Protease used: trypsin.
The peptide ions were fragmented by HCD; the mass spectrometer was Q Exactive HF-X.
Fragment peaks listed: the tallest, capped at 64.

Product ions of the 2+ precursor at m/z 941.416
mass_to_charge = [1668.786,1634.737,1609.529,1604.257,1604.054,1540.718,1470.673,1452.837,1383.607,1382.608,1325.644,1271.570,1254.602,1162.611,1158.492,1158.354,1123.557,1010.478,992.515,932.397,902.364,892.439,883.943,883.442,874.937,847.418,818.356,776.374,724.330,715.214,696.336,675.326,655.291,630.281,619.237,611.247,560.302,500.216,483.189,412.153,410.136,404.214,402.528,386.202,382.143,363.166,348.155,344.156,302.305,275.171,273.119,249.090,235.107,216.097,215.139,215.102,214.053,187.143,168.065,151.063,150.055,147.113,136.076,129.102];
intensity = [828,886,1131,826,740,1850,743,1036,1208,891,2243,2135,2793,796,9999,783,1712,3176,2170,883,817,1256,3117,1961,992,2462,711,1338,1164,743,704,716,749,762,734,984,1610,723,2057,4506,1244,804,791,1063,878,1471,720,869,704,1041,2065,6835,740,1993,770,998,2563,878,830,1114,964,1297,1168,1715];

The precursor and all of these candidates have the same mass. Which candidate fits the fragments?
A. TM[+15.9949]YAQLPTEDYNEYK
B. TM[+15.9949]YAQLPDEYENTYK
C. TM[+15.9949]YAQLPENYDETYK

The answer is C.

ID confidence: 99%
Explained peaks: y1-H2O+ (129.102) | imm Y (136.076) | y1+ (147.113) | b2+ (249.090) | b3-CH4SO+ (348.155) | int. YAQ (363.166) | int. M[+15.9949]YA (382.143) | b3+ (412.153) | b4+ (483.189) | b5+ (611.247) | int. PENYD (619.237) | y5+ (655.291) | a6+ (696.336) | b6+ (724.330) | y6+ (818.356) | y7+ (932.397) | y9+ (1158.492) | y10+ (1271.570) | y11-NH3+ (1382.608) | y11-NH3+ 13C (1383.607) | y12+ (1470.673)